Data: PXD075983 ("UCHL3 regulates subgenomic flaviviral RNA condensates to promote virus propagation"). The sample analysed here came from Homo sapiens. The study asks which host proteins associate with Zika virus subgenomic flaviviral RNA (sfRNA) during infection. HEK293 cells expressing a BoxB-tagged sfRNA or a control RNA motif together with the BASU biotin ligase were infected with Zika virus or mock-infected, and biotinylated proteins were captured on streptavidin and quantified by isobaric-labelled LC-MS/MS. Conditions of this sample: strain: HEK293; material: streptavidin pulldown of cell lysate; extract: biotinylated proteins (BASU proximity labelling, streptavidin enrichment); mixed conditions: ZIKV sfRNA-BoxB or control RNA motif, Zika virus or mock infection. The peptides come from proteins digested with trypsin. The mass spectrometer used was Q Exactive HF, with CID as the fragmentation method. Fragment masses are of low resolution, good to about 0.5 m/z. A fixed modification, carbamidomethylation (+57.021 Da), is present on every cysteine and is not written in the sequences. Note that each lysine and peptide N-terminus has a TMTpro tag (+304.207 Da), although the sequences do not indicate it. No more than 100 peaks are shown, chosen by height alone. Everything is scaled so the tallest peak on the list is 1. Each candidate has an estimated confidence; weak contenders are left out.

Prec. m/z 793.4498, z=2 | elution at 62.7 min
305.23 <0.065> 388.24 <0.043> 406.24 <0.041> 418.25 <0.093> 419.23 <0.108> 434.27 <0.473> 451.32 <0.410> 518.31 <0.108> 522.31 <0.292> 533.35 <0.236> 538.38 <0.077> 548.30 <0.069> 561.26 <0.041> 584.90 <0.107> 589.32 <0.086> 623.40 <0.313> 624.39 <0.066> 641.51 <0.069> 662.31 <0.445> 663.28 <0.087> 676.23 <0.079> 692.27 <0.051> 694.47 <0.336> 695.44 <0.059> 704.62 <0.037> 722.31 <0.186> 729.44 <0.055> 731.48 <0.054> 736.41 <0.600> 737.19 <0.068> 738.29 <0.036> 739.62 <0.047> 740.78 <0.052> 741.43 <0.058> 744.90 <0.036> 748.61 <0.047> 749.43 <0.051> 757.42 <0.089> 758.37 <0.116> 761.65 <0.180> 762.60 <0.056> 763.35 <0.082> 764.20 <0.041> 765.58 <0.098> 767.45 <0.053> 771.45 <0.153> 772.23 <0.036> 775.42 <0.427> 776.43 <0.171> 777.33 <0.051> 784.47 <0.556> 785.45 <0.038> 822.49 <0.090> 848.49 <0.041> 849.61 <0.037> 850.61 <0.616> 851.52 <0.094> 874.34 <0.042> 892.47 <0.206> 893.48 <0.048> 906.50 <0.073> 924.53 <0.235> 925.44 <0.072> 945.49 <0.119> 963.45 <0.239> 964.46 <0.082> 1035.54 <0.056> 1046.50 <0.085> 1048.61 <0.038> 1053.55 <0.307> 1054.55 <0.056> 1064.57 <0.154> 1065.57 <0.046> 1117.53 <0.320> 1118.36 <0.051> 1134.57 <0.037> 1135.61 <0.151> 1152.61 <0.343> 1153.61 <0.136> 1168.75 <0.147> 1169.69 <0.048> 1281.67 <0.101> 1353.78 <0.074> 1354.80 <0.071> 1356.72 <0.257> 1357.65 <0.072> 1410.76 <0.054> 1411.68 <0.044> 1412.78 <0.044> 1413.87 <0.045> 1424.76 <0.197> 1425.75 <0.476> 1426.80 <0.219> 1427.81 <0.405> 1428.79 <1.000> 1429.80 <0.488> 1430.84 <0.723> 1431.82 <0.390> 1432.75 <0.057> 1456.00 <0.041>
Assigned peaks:
451.32,y1 +K
522.31,y2 +A
623.40,y3 +T
694.47,y4 +A
924.53,y6 +ET
1053.55,y7 +E
1152.61,y8 +V
434.27,b1 +E
533.35,b2 +V
662.31,b3 +E
892.47,b5 +ET
963.45,b6 +A
1064.57,b7 +T
1135.61,b8 +A
906.50,y6-H2O
1035.54,y7-H2O
518.31,y7-H2O²⁺
1134.57,y8-H2O
945.49,b6-H2O
1046.50,b7-H2O
1117.53,b8-H2O
406.24,a1
784.47,precursor-H2O²⁺
624.39,y3 isotope
663.28,b3 isotope
695.44,y4 isotope
893.48,b5 isotope
925.44,y6 isotope
964.46,b6 isotope
1054.55,y7 isotope
1065.57,b7 isotope
1118.36,b8-H2O isotope
1153.61,y8 isotope
Best candidate: EVEETATAK
Estimated confidence: 0.99
Elemental formula: C56[13C]14H118N12[15N]4O24
Theoretical neutral mass: 1584.8856 Da
Precursor error: -0.3 ppm
Backbone bonds with an ion: 7 of 8
Source protein: Condensin complex subunit 3 (NCAPG, Q9BPX3)
Protein positions: 682-690
Organism: Homo sapiens
Observed mass: 1584.885 Da
Residues whose order the peaks leave open: E4-T5